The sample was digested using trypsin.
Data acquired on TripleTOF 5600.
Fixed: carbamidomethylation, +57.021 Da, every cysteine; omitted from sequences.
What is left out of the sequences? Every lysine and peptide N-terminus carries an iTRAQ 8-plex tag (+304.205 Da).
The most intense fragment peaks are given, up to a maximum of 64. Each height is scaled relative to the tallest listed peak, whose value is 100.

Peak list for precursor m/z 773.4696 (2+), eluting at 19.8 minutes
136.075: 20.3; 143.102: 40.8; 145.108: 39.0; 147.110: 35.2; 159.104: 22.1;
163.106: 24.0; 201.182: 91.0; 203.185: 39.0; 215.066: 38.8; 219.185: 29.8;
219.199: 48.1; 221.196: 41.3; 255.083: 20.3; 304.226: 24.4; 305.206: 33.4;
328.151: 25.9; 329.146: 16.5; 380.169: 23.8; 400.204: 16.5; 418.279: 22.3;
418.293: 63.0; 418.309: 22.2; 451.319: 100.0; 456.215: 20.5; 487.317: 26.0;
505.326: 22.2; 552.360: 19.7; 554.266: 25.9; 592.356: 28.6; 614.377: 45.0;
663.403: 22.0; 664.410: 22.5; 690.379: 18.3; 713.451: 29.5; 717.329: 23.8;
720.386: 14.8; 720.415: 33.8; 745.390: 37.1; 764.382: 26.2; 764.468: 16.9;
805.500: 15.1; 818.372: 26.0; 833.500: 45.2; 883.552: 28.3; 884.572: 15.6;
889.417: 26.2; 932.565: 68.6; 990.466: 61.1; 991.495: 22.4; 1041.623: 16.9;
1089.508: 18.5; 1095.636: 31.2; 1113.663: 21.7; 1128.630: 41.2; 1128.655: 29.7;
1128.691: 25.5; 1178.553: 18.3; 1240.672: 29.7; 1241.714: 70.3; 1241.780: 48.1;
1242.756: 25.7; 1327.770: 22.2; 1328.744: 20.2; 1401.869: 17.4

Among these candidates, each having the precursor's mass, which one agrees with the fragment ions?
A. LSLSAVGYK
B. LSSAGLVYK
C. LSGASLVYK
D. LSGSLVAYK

The answer is B. Number of matched b and y ions: 8 for A, 14 for B, 11 for C and 8 for D.

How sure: 99%
Annotated peaks:
ion	m/z
y(1)	451.32
b(7)	932.57
b(1)	418.29
b(6)	833.50
y(2)	614.38
b(5)	720.42
b(8)	1095.64
y(8)	1128.66
y(3)	713.45
b(3)	592.36
y(5)	883.55
b(2)-H2O	487.32
b(2)	505.33
b(4)	663.40
Y immonium	136.08
y(7)	1041.62
precursor-H2O(2+)	764.47
a(6)	805.50